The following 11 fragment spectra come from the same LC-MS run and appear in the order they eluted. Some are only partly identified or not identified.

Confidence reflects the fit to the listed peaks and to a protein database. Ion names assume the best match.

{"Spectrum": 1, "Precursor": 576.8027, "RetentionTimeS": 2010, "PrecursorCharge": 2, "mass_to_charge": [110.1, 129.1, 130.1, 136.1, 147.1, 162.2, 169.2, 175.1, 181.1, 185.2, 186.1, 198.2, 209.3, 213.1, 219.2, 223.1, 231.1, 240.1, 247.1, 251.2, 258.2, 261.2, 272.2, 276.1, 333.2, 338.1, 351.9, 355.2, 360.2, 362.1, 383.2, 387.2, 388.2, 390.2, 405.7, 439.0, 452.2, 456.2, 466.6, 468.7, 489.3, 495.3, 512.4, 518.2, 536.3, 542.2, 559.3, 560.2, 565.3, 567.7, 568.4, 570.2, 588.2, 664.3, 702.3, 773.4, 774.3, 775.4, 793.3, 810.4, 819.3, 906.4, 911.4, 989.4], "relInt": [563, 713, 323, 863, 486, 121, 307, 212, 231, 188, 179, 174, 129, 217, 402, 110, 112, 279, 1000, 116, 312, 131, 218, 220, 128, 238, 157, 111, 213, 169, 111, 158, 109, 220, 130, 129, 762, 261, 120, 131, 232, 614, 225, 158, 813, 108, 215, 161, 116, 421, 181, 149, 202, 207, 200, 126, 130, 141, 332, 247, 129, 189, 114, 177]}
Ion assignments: 147.1 -> y1, 276.1 -> y2, 536.3 -> y4, 664.3 -> y5, 793.3 -> y6, 906.4 -> y7, 247.1 -> b2, 360.2 -> b3, 489.3 -> b4, 129.1 -> y1-H2O, 258.2 -> y2-H2O, 775.4 -> y6-H2O, 989.4 -> b8-NH3, 219.2 -> a2, 567.7 -> p-H2O++, 136.1 -> Y immonium
Possible sequences:
#1 [Delta:H(2)C(2)]-YGIEKPYEK | 50%

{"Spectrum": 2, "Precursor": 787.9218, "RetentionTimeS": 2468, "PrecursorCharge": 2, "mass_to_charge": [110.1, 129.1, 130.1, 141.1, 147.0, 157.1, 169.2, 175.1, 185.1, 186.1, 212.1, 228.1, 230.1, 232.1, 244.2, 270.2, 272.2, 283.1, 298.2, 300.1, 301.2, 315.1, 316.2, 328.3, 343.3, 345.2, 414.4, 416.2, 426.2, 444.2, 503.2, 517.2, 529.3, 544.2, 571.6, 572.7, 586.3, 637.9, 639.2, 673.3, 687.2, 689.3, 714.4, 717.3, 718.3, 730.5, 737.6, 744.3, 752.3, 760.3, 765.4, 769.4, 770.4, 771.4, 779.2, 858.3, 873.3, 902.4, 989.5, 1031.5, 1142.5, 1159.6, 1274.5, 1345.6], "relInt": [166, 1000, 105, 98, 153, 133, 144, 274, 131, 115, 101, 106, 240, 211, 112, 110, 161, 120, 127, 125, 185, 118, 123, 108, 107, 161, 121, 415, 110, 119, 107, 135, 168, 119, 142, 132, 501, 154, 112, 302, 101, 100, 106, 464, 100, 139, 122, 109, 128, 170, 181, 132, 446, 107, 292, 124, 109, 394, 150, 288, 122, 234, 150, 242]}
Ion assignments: 175.1 -> y1, 232.1 -> y2, 345.2 -> y3, 529.3 -> y5, 586.3 -> y6, 717.3 -> y7, 902.4 -> y8, 1031.5 -> y9, 1159.6 -> y10, 1274.5 -> y11, 637.9 -> y11++, 1345.6 -> y12, 737.6 -> y13++, 230.1 -> b2, 301.2 -> b3, 544.2 -> b5, 858.3 -> b7, 989.5 -> b8, 157.1 -> y1-H2O, 212.1 -> b2-H2O, 283.1 -> b3-H2O, 416.2 -> y4 or b4, 673.3 -> b6 or y12++, 1142.5 -> b10-NH3 or y10-NH3, 718.3 -> y7 iso1
Possible sequences:
#1 TKADQEK[Carbamidomethyl]MGLALGR | 75%

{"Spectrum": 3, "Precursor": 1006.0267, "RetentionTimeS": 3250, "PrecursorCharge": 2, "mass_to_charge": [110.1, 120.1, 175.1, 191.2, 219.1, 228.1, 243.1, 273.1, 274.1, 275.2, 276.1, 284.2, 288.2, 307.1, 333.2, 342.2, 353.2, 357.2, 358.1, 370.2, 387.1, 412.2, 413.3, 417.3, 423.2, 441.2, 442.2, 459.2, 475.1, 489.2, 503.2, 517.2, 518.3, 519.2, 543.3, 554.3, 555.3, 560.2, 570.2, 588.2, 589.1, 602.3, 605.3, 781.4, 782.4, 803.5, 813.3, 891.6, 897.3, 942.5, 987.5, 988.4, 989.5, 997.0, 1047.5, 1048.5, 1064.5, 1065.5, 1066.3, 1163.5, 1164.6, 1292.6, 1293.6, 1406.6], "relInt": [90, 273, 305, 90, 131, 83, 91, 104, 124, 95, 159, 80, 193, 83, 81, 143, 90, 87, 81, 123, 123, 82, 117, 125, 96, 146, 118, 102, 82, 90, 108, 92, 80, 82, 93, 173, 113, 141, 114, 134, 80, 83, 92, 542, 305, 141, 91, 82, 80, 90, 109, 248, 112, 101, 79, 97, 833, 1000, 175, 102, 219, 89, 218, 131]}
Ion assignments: 175.1 -> y1, 288.2 -> y2, 417.3 -> y3, 554.3 -> y4, 781.4 -> y6, 1064.5 -> y9, 1292.6 -> y11, 219.1 -> b2, 333.2 -> b3, 605.3 -> b7, 1047.5 -> y9-NH3, 459.2 -> b5-H2O, 517.2 -> b6-NH3, 588.2 -> b7-NH3, 191.2 -> a2, 110.1 -> H immonium, 782.4 -> y6 iso1
Possible sequences:
#1 FANGSGAIEVPADKVHELR via the M+1 peak | 99%
Theoretical neutral mass: 2009.0330 Da
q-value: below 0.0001

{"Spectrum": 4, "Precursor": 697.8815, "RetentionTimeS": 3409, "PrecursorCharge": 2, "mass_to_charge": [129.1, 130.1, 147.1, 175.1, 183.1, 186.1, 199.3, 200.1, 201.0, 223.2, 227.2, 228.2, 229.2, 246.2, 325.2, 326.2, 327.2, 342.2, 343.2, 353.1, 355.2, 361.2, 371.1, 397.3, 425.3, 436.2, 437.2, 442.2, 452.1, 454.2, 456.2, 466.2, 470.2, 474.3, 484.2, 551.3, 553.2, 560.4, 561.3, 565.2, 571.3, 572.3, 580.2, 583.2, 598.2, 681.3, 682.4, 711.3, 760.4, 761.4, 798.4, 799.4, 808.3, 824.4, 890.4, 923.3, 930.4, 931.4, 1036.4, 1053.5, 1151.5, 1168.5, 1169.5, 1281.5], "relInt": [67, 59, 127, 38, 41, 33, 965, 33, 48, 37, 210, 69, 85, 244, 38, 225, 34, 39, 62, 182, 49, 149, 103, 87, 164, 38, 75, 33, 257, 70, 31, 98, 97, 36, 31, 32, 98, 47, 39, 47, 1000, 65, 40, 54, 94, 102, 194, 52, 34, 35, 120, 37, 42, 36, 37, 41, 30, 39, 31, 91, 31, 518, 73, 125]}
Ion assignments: 147.1 -> y1, 246.2 -> y2, 361.2 -> y3, 474.3 -> y4, 571.3 -> y5, 798.4 -> y7, 1053.5 -> y10, 1168.5 -> y11, 1281.5 -> y12, 227.2 -> b2, 342.2 -> b3, 824.4 -> b8, 129.1 -> y1-H2O, 229.2 -> y2-NH3, 343.2 -> y3-H2O, 456.2 -> y4-H2O, 553.2 -> y5-H2O, 681.3 -> y6-H2O, 682.4 -> y6-NH3, 1151.5 -> y11-NH3, 325.2 -> b3-NH3, 580.2 -> b6-NH3, 199.3 -> a2, 572.3 -> y5 iso1, 799.4 -> y7 iso1, 1169.5 -> y11 iso1
Possible sequences:
#1 ILDN[Ammonia-loss]GTVQPLDVK | 75%

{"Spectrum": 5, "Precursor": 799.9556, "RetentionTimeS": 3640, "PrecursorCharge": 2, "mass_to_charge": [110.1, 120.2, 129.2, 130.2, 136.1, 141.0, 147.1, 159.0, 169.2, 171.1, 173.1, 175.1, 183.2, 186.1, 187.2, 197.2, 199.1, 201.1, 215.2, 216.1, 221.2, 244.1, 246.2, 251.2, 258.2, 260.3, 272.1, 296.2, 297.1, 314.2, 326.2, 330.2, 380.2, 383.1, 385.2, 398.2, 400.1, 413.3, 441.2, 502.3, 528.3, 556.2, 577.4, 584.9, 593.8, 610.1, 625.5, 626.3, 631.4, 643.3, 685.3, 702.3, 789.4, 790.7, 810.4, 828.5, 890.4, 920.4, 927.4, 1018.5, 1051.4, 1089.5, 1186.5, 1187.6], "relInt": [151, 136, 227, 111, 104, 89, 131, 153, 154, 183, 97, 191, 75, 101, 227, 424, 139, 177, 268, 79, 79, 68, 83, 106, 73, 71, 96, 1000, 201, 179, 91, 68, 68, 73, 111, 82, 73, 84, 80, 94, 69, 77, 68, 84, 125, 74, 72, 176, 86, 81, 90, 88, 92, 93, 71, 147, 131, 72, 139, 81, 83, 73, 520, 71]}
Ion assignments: 147.1 -> y1, 260.3 -> y2, 502.3 -> y4, 631.4 -> y5, 702.3 -> y6, 789.4 -> y7, 890.4 -> y8, 1018.5 -> y9, 1089.5 -> y10, 1186.5 -> y11, 593.8 -> y11++, 643.3 -> y12++, 215.2 -> b2, 314.2 -> b3, 413.3 -> b4, 810.4 -> b8, 129.2 -> y1-H2O, 685.3 -> y6-NH3, 197.2 -> b2-H2O, 296.2 -> b3-H2O, 187.2 -> a2, 385.2 -> a4, 1187.6 -> y11 iso1
Possible sequences:
#1 LTVVPAQTSAEE[Methyl]VLK | 75%
#2 LTVVPAQTSAE[Methyl]EVLK | 10%
The site of the modification is ambiguous.

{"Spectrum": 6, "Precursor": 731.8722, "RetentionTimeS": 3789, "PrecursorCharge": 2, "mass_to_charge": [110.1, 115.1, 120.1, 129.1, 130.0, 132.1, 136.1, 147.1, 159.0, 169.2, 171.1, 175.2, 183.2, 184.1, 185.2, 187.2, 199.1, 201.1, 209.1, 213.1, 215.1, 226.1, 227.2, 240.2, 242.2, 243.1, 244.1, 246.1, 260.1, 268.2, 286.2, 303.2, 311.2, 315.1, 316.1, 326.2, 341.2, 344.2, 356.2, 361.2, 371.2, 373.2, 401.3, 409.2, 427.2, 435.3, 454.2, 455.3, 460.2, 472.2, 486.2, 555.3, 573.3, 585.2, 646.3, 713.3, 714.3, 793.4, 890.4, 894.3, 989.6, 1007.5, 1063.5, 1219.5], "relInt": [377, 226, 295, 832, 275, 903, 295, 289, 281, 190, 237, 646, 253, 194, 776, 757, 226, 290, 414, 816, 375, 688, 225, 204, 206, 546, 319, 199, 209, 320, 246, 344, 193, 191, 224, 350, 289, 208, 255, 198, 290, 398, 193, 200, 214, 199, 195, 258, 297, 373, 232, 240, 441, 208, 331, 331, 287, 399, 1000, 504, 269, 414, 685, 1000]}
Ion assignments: 147.1 -> y1, 341.2 -> y3, 409.2 -> y9++, 243.1 -> b2, 646.3 -> b6, 1219.5 -> b13, 129.1 -> y1-H2O, 226.1 -> y2-H2O, 215.1 -> a2, 120.1 -> F immonium, 136.1 -> Y immonium
Possible sequences:
#1 [Delta:H(2)C(2)]-TDFGKAGYGGAAPPK | 25%
#2 QLM[Oxidation]TLFSQHDVK | 10%
More than one sequence is compatible with the scan.

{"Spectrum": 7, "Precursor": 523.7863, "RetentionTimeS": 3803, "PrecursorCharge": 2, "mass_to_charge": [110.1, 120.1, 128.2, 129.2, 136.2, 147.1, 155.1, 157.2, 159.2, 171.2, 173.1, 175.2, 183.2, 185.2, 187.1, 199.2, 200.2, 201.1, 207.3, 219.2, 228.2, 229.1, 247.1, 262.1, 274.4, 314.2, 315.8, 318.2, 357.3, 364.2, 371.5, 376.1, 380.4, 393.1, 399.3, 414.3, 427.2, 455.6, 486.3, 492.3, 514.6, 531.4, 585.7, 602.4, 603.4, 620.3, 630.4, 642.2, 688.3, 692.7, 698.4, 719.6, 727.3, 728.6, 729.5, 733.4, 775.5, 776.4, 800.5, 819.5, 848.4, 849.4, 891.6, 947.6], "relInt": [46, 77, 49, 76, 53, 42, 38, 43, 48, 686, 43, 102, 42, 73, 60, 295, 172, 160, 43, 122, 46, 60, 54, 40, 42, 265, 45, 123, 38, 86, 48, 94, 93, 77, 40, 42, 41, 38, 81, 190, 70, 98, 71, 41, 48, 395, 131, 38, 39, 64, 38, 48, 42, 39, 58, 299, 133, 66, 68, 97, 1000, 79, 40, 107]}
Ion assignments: 175.2 -> y1, 393.1 -> y2, 492.3 -> y3, 620.3 -> y4, 733.4 -> y5, 848.4 -> y6, 947.6 -> y7, 199.2 -> b2, 314.2 -> b3, 427.2 -> b4, 157.2 -> y1-H2O, 376.1 -> y2-NH3, 171.2 -> a2, 399.3 -> a4, 849.4 -> y6 iso1
Possible sequences:
#1 VVDIQVW[Dioxidation]R | 90%
Theoretical neutral mass: 1045.5556 Da
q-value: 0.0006
Protein's organism: Salmonella phage

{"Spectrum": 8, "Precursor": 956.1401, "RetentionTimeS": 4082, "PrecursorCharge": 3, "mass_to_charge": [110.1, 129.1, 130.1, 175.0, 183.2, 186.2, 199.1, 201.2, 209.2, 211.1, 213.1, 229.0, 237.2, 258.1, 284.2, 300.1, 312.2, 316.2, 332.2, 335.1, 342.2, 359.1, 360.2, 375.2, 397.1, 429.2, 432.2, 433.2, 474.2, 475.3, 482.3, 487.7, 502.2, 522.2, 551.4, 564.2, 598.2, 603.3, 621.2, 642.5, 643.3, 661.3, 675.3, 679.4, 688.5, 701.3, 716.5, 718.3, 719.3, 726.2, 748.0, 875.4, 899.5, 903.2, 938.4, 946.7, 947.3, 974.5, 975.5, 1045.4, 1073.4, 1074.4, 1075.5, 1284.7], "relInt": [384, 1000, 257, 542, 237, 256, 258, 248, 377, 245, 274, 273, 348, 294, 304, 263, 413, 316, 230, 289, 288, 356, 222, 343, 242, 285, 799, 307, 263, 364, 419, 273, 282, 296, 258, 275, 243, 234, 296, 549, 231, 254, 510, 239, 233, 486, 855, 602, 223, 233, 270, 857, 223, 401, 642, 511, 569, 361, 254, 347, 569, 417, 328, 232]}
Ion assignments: 175.0 -> y1, 375.2 -> y3, 432.2 -> y4, 675.3 -> y7, 875.4 -> y9, 1075.5 -> y11, 946.7 -> y18++, 603.3 -> b5, 718.3 -> b6, 903.2 -> b8, 974.5 -> b9, 487.7 -> b9++, 1073.4 -> b10, 716.5 -> b13++, 701.3 -> b6-NH3, 129.1 -> a1, 433.2 -> y4 iso1, 719.3 -> b6 iso1, 975.5 -> b9 iso1
Possible sequences:
#1 RPVYSN[Deamidated]GQAVKDDPDFSISLGADGISR via the M+1 peak | 55%

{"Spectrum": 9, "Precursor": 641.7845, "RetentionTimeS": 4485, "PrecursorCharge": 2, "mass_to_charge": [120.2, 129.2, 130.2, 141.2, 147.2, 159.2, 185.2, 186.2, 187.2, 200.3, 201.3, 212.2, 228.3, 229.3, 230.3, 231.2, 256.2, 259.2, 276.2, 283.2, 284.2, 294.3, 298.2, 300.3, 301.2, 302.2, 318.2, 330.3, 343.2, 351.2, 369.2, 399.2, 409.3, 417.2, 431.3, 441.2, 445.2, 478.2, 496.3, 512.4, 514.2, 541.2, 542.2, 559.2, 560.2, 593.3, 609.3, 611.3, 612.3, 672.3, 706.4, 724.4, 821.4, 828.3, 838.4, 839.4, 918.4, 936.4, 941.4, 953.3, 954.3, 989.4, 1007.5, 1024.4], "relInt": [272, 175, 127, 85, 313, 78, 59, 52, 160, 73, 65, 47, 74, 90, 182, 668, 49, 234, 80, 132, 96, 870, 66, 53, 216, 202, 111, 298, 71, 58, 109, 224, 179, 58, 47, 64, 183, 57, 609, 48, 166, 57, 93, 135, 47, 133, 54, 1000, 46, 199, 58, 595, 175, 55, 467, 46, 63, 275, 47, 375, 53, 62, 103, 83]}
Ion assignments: 147.2 -> y1, 294.3 -> y2, 409.3 -> y3, 496.3 -> y4, 611.3 -> y5, 724.4 -> y6, 838.4 -> y7, 953.3 -> y8, 1024.4 -> y9, 259.2 -> b2, 330.3 -> b3, 445.2 -> b4, 559.2 -> b5, 672.3 -> b6, 989.4 -> b9, 129.2 -> y1-H2O, 276.2 -> y2-H2O, 478.2 -> y4-H2O, 593.3 -> y5-H2O, 706.4 -> y6-H2O, 821.4 -> y7-NH3, 936.4 -> y8-NH3, 1007.5 -> y9-NH3, 541.2 -> b5-H2O, 542.2 -> b5-NH3, 231.2 -> a2, 417.2 -> a4, 120.2 -> F immonium, 560.2 -> b5 iso1, 612.3 -> y5 iso1, 839.4 -> y7 iso1, 954.3 -> y8 iso1
Possible sequences:
#1 [Glu->pyro-Glu]-EFADNLDSDFK | 75%

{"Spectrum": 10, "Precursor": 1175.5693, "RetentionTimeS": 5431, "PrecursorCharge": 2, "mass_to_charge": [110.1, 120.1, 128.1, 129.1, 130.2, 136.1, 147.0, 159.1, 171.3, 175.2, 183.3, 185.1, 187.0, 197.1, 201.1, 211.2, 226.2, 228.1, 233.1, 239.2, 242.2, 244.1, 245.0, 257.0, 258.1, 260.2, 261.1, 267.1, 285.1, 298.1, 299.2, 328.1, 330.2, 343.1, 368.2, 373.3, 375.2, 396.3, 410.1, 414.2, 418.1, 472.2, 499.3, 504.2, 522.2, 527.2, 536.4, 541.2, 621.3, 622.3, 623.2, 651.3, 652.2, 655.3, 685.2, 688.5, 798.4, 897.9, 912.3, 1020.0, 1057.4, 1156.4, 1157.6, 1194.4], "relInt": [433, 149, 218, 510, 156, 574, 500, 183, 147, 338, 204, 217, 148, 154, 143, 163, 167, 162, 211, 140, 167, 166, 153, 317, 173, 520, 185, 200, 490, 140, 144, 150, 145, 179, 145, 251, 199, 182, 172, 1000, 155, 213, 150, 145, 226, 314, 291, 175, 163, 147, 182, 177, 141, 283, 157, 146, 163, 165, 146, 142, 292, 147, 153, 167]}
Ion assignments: 147.0 -> y1, 260.2 -> y2, 373.3 -> y3, 536.4 -> y4, 651.3 -> y5, 798.4 -> y6, 1057.4 -> y9, 285.1 -> b2, 414.2 -> b3, 527.2 -> b4, 655.3 -> b5, 1194.4 -> b9, 129.1 -> y1-H2O, 242.2 -> y2-H2O, 267.1 -> b2-H2O, 128.1 -> a1, 257.0 -> a2, 499.3 -> a4, 110.1 -> H immonium, 120.1 -> F immonium, 136.1 -> Y immonium
Possible sequences:
#1 [Acetyl]-LEEIQEC[Carbamidomethyl]HLVSGDFDYLLK | 85%
Theoretical neutral mass: 2349.1199 Da
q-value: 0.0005

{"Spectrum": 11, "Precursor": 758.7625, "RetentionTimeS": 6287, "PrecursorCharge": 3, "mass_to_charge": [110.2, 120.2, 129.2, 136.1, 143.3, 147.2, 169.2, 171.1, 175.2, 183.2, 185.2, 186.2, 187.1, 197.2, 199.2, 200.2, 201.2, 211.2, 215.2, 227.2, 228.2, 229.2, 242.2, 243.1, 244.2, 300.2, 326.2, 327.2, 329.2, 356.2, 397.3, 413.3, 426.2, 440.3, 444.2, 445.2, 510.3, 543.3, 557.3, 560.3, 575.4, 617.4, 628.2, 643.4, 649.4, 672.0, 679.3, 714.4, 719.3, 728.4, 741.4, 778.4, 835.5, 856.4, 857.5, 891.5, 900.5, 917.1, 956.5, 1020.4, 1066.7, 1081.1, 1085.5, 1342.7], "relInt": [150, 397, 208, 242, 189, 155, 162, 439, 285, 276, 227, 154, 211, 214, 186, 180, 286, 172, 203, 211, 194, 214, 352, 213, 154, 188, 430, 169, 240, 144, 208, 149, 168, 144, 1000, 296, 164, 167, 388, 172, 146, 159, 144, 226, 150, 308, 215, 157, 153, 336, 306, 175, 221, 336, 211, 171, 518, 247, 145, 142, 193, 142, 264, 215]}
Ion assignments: 175.2 -> y1, 201.2 -> y3++, 643.4 -> y5, 900.5 -> y8, 1085.5 -> y9, 543.3 -> y9++, 1342.7 -> y12, 672.0 -> y12++, 728.4 -> y13++, 835.5 -> y15++, 557.3 -> y15+++, 917.1 -> y16++, 1081.1 -> y20++, 171.1 -> b2, 242.2 -> b3, 136.1 -> Y immonium
Possible sequences:
#1 IGAAEYTILGTVK[Carbamidomethyl]GAELELLR | 75%

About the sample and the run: This sample is of Salmonella phage SPN3US origin. Recorded for this sample: material: cells; medium: M9CA medium with glucose. The sample was digested using trypsin. Spectra were acquired on Orbitrap Fusion Lumos. The fragment scans are low resolution (about ±0.5 m/z).